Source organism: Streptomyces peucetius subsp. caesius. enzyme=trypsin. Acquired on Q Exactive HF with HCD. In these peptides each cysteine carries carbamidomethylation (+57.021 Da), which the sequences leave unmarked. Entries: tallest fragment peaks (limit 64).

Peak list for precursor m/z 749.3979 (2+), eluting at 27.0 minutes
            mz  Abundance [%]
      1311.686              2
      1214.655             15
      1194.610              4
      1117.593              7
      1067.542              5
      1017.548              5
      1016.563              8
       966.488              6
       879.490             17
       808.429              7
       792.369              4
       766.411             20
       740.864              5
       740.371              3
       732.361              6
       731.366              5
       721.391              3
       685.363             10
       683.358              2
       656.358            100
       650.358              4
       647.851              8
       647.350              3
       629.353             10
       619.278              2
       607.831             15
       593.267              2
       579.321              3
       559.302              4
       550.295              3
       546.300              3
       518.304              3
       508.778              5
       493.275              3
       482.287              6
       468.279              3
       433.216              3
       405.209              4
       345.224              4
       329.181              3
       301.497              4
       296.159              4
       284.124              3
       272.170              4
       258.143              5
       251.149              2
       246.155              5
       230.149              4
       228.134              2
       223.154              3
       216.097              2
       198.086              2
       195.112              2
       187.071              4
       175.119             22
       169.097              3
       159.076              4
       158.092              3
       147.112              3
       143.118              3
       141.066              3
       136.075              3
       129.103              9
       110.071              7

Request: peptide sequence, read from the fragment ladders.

The precursor at m/z 749.3979, charge 2+, has a neutral mass of 1496.781 Da.

Reading from the C-terminal end, the y series starts at water plus a proton (19.018):
y1 175.119: +156.101 = R
y2 246.155: +71.036 = A
y3 345.224: +99.069 = V
y4 482.287: +137.063 = H
y5 629.353: +147.066 = F
y6 766.411: +137.058 = H
y7 879.490: +113.079 = L/I
y8 1016.563: +137.073 = H
y9 1117.593: +101.030 = T
y10 1214.655: +97.062 = P
From the end of the y ladder to the whole peptide (MH+): 283.13 = a gap consistent with P + W

b ions in order from the N-terminus, measured from a proton (1.007):
b? 187.071: +186.064 = a gap consistent with W, or A + D, or E + G
b? 284.124: +97.053 = P
b? 619.278: +335.154 = residues left unassigned
b? 732.361: +113.083 = L/I

From these steps alone: [186.064 Da]PPTHLHFHVAR. Each L may be isoleucine.

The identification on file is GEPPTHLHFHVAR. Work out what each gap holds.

GE accounts for the 186.064 gap (calc. 186.064).
The whole peptide comes to 1496.764 Da, against 1496.781 measured.

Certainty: fairly confident, 90%
Explained peaks:
ion	m/z
y11++	656.358
y1	175.119
y6	766.411
y7	879.490
y10	1214.655
y10++	607.831
y5	629.353
y11-NH3++	647.851
y8	1016.563
imm(H)	110.071
y9	1117.593
b7	732.361
y4	482.287
y2	246.155
y8++	508.778
prec-NH3++	740.864
b2	187.071
y9++	559.302
y3	345.224
a2	159.076
internal PPT	296.159
y11-H2O++	647.350
internal PPTHL	546.300
y1-NH3	158.092
internal PPTH	433.216
b3	284.124
prec-H2O++	740.371
y9-H2O++	550.295
internal HL-CO	223.154
internal PP	195.112
y11	1311.686
internal PPTHLH	683.358
b6	619.278
internal HL	251.149